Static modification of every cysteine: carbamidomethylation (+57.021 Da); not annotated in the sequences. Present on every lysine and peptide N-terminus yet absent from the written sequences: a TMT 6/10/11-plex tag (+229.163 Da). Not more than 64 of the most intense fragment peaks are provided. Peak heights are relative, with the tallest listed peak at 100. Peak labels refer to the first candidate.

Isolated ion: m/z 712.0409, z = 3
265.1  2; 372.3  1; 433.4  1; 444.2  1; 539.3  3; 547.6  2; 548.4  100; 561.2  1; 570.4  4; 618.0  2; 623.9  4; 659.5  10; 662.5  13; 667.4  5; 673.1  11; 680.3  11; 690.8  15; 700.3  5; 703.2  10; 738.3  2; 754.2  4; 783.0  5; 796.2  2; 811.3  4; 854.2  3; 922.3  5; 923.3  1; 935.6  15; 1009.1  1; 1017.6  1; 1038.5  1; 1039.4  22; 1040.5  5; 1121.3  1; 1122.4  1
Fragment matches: {"y2": 265.1, "b2": 372.3, "b7++": 548.4, "b4": 570.4, "b9++": 662.5, "b5": 667.4, "b10++ or y10-NH3++": 690.8, "y6": 754.2, "y12++": 783.0, "y7": 811.3, "b13++": 854.2, "b14++": 935.6, "y9": 1039.4, "y9 M+1": 1040.5}
Peptide call: AAPTPAKPMGPNDYM[+15.9949]V
Estimated confidence: confident
Monoisotopic mass: 2133.1004 Da
From protein: PTS system mannose-specific EIIAB component (manX, P69799)
Organism: Escherichia coli
Measured neutral mass: 2133.101 Da
Peptide ends: one end was not made by the enzyme
Order taken from the database: A1-A2, P3-T4, A6-K7, P8-M9, P11-D13, M15-V16

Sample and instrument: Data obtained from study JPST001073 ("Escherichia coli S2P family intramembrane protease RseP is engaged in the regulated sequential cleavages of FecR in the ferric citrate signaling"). The sample originates from Escherichia coli. The sample: strain: K-12 ΔrseA ΔrseP (KK377); material: cells; extract: membrane fraction; medium: L broth with 0.4% glucose, 1 mM IPTG, 1 mM cAMP; time: mid-log phase; method: TMT 6-plex, SPS-MS3, Orbitrap Fusion Lumos, CID ion trap MS2; tmt channels: RseP wild type and RseP(E23Q) mutant, 3 replicates each. Peptides were generated by digestion with trypsin. Expect fragment mass errors of up to 0.5 m/z.